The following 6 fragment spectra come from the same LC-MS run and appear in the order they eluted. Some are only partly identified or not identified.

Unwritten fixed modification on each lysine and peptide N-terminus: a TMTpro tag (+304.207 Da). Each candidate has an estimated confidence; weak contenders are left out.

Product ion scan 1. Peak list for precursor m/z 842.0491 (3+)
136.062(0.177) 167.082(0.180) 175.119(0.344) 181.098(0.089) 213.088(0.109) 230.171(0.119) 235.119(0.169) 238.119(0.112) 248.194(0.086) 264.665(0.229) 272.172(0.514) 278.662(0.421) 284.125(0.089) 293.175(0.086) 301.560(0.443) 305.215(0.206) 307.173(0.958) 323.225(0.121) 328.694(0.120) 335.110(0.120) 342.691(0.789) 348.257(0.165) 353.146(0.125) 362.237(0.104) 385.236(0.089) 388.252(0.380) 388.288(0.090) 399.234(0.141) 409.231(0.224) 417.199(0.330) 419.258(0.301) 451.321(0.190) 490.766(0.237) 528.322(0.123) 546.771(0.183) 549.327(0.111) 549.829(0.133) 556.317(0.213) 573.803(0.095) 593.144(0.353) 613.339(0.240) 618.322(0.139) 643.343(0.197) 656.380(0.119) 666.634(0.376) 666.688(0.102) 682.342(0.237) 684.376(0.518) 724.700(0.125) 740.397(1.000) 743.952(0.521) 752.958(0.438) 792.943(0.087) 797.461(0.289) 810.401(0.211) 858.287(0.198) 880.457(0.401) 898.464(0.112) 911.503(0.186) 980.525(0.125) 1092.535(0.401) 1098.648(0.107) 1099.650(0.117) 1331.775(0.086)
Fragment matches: 175.119 y1 +R | 272.172 y2 +P | 409.231 y3 +H | 643.343 y5 +PH | 740.397 y6 +P | 362.237 b1 +G | 419.258 b2 +G | 556.317 b3 +H | 278.662 b3²⁺ | 613.339 b4 +G | 307.173 b4²⁺ | 684.376 b5 +A | 342.691 b5²⁺ | 797.461 b6 +I | 399.234 b6²⁺ | 911.503 b7 +N | 880.457 y8-H3PO4 | 1092.535 y10-H3PO4 | 546.771 y10-H3PO4²⁺ | 980.525 b8-H3PO4 | 490.766 b8-H3PO4²⁺ | 618.322 b11-H3PO4²⁺ | 528.322 a3 | 656.380 a5 | 213.088 internal-PD | 235.119 internal-PH | 284.125 internal-APD | 305.215 cleaved tag
Matches:
1. GGHGAINS[+79.9663]PSAPDAS[+79.9663]PPHHPR at M+1, probability 98%
Mods: phosphorylation on S8 and phosphorylation on S15 | Neutral mass: 2523.125 Da (M+1 peak)

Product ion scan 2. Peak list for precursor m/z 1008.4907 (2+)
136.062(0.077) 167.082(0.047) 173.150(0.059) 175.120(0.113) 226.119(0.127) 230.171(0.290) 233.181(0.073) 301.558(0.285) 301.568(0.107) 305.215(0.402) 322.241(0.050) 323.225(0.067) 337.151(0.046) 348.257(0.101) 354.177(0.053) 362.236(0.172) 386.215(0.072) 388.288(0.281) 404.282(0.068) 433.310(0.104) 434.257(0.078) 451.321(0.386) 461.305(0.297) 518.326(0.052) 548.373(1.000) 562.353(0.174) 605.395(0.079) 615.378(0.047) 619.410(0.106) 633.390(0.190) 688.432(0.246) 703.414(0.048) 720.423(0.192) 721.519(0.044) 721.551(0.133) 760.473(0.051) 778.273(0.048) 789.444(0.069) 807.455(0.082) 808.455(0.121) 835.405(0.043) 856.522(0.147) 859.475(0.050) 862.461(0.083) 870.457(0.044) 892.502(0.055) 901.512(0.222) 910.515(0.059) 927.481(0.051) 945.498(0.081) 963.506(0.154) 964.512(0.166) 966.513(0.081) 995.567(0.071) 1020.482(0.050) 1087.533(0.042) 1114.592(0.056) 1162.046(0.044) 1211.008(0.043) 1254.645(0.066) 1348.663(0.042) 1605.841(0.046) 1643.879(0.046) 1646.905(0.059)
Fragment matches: 451.321 y1 +K | 548.373 y2 +P | 619.410 y3 +A | 362.236 b1 +G | 461.305 b2 +V | 562.353 b3 +T | 633.390 b4 +A | 720.423 b5 +S | 807.455 b6 +S | 688.432 y4-H3PO4 | 856.522 y6-H3PO4 | 615.378 b4-H2O | 789.444 b6-H2O | 963.506 b8-H3PO4 | 433.310 a2 | 605.395 a4 | 305.215 cleaved tag | 808.455 b6+i | 964.512 b8-H3PO4+i
Matches:
1. GVTASSSS[+79.9663]PAS[+79.9663]APK at M+1, probability 80%
2. GVTASSS[+79.9663]SPAS[+79.9663]APK at M+1, probability 10%
The peaks do not settle the modification site.
Neutral mass: 2014.967 Da (M+1 peak)

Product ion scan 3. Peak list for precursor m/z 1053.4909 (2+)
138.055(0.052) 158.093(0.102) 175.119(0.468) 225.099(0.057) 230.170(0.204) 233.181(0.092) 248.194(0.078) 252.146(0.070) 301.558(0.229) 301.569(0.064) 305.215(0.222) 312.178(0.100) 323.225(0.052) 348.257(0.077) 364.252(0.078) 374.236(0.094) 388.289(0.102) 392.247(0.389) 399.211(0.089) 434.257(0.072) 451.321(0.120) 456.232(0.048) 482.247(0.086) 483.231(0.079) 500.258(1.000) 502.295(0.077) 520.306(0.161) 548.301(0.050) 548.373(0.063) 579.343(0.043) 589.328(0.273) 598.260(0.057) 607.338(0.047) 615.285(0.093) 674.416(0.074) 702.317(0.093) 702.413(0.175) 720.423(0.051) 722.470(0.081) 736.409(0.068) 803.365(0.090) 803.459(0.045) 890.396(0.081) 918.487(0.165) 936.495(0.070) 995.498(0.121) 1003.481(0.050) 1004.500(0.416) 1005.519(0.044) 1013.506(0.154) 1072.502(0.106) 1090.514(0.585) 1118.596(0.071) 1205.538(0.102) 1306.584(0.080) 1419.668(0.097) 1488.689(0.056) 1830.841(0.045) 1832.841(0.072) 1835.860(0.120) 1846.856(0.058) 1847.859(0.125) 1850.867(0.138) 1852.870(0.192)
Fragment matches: 175.119 y1 +R | 312.178 y2 +H | 399.211 y3 +S | 500.258 y4 +T | 615.285 y5 +D | 702.317 y6 +S | 803.365 y7 +T | 890.396 y8 +S | 1003.481 y9 +L | 1090.514 y10 +S | 1205.538 y11 +N[+0.9840] | 392.247 b1 +S | 520.306 b2 +Q | 607.338 b3 +S | 720.423 b4 +L | 158.093 y1-NH3 | 482.247 y4-H2O | 483.231 y4-NH3 | 598.260 y5-NH3 | 1072.502 y10-H2O | 1488.689 y14-H3PO4 | 502.295 b2-H2O | 589.328 b3-H2O | 702.413 b4-H2O | 803.459 b5-H3PO4 | 918.487 b6-H3PO4 | 1005.519 b7-H3PO4 | 1118.596 b8-H3PO4 | 364.252 a1 | 579.343 a3 | 1004.500 parent-H3PO4²⁺ | 225.099 internal-SH | 305.215 cleaved tag
Matches:
1. SQSLT[+79.9663]N[+0.9840]SLSTSDTSHR, probability 90%
Mods: phosphorylation on T5 and deamidation on N6 | Neutral mass: 2104.967 Da

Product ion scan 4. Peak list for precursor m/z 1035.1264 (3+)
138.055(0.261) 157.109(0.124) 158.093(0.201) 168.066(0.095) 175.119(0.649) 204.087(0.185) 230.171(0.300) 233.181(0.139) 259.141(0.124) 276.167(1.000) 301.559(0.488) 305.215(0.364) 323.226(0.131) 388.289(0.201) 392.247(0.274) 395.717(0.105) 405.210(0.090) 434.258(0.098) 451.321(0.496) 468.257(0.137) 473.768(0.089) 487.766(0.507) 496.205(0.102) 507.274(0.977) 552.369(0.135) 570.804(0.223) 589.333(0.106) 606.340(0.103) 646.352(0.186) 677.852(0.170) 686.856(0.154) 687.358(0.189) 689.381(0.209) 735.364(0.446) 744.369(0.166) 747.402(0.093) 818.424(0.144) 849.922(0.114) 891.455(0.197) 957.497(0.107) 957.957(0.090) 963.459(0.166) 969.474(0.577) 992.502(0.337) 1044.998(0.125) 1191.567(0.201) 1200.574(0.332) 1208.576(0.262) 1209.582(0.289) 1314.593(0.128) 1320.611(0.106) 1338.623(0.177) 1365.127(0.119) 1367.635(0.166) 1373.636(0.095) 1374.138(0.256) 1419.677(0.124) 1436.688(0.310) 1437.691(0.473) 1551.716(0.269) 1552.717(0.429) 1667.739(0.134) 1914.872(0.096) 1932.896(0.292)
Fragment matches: 175.119 y1 +R | 276.167 y2 +T | 405.210 y3 +E | 589.333 y5 +AL | 646.352 y6 +G | 747.402 y7 +T | 891.455 y9 +GS | 992.502 y10 +T | 1208.576 y12 +SE | 1436.688 y14 +VE | 1551.716 y15 +D | 392.247 b1 +S | 507.274 b2 +D | 157.109 y1-H2O | 158.093 y1-NH3 | 259.141 y2-NH3 | 689.381 b4-H3PO4 | 818.424 b5-H3PO4 | 487.766 b6-H3PO4²⁺ | 305.215 cleaved tag | 1209.582 y12+i | 1437.691 y14+i | 1552.717 y15+i
Matches:
1. SDIS[+79.9663]ERPS[+79.9663]VDDVESETGSTGALETR at M+2, probability 90%
2. SDIS[+79.9663]ERPSVDDVES[+79.9663]ETGSTGALETR at M+2, probability 10%
The peaks do not settle the modification site.
Mods: phosphorylation on S4 and phosphorylation on S8 | Neutral mass: 3102.357 Da (M+2 peak)

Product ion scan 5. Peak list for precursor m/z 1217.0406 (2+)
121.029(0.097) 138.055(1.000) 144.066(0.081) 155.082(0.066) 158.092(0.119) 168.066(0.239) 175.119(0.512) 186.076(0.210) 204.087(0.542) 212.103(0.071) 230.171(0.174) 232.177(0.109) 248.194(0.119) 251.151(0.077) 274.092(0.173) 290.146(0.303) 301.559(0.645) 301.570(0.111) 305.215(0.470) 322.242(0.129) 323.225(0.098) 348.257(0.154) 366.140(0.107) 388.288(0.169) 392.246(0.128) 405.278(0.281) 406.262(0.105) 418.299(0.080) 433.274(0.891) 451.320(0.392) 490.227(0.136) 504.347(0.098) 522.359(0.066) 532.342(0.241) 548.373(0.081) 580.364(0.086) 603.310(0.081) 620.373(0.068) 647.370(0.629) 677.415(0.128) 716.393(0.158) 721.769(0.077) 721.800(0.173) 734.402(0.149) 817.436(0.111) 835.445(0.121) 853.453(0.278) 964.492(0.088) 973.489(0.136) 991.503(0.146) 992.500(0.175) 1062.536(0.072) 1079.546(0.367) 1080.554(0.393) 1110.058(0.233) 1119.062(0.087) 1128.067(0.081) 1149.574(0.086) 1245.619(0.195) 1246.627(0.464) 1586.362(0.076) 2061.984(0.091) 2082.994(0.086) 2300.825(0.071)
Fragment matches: 175.119 y1 +R | 290.146 y2 +D | 490.227 y4 +AE | 603.310 y5 +L | 716.393 y6 +L | 853.453 y7 +H | 1079.546 y9 +PE | 433.274 b1 +Q | 532.342 b2 +V | 647.370 b3 +N[+0.9840] | 158.092 y1-NH3 | 835.445 y7-H2O | 964.492 y8-H2O | 1245.619 y11-H2O | 405.278 a1 | 504.347 a2 | 305.215 cleaved tag | 1080.554 y9+i | 1246.627 y11-H2O+i
Matches:
1. QVN[+0.9840]S[+79.9663]T[+79.9663]SSPSPEHLLAEDR at M+1, probability 80%
Neutral mass: 2432.067 Da (M+1 peak)

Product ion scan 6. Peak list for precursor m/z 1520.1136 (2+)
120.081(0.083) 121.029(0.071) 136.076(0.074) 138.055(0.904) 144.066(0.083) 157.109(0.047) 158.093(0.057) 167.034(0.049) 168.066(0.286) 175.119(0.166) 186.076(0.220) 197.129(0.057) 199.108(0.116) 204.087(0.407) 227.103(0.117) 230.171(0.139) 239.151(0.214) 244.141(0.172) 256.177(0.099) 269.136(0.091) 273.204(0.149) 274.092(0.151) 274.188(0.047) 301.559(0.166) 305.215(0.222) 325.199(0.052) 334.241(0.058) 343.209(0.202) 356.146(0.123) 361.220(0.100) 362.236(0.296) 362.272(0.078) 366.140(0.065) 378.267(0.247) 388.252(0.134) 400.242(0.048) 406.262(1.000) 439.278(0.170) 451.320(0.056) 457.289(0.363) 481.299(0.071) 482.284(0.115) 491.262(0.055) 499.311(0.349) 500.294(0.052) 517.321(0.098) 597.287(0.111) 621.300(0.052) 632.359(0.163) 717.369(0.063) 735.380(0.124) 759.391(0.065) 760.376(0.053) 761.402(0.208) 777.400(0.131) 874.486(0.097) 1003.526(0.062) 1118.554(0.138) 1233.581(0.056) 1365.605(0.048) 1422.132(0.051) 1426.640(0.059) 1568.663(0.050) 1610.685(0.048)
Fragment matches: 175.119 y1 +R | 597.287 y4 +VRS[+79.9663] | 406.262 b1 +T | 632.359 b3 +PE | 761.402 b4 +E | 874.486 b5 +L | 1003.526 b6 +E | 1118.554 b7 +D | 1233.581 b8 +D | 157.109 y1-H2O | 158.093 y1-NH3 | 244.141 y2-H3PO4 | 400.242 y3-H3PO4 | 499.311 y4-H3PO4 | 777.400 y6-H3PO4 | 378.267 a1 | 356.146 internal-PEE | 120.081 imm. F | 136.076 imm. Y | 305.215 cleaved tag
Matches:
1. TPEELEDDS[+79.9663]DFEQEDYDVRS[+79.9663]R at M+1, probability 95%
Mods: phosphorylation on S9 and phosphorylation on S20 | Neutral mass: 3038.213 Da (M+1 peak)

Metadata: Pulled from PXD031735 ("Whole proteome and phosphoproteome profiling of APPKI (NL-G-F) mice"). Organism(s): Mus musculus. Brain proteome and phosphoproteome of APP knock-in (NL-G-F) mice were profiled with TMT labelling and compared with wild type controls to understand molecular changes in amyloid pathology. Sample details: material: brain. The enzyme used for digestion was trypsin. The peptide ions were fragmented by HCD; the mass spectrometer was Q Exactive HF.